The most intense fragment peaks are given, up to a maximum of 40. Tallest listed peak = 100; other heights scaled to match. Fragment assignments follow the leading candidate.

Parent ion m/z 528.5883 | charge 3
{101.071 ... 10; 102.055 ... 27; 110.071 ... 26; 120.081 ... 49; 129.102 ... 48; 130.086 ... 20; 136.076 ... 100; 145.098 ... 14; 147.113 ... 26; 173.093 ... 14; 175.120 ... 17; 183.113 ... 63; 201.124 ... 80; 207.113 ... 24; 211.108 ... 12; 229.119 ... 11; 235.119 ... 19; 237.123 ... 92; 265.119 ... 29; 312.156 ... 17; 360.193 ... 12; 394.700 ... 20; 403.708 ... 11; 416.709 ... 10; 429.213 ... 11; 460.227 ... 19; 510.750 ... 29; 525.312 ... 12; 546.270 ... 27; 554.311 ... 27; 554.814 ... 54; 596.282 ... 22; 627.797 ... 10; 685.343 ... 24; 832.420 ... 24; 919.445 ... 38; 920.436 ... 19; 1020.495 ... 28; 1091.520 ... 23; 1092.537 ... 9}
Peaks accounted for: 147.113 y1 +K, 525.312 y4 +HQL, 685.343 y5 +C[+57.0215], 832.420 y6 +F, 416.709 y6 2+, 919.445 y7 +S, 460.227 y7 2+, 1020.495 y8 +T, 510.750 y8 2+, 1091.520 y9 +A, 546.270 y9 2+, 627.797 y10 2+ +Y, 229.119 b2 +EV, 129.102 y1-H2O, 130.086 y1-NH3, 211.108 b2-H2O, 312.156 b3-H2O, 102.055 a1, 201.124 a2, 145.098 int(AT-CO), 173.093 int(AT), 237.123 int(TY-CO), 265.119 int(TY), 101.071 imm(Q), 110.071 imm(H), 120.081 imm(F), 136.076 imm(Y)
Peptide call: EVTYATSFC[+57.0215]HQLK (very high, 99%)
Mods: carbamidomethylation on C9
Mass error: -1.2 ppm
Measured neutral mass: 1582.743 Da

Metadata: Enzyme used for proteolysis: trypsin. The measurements were made on Orbitrap Exploris 480.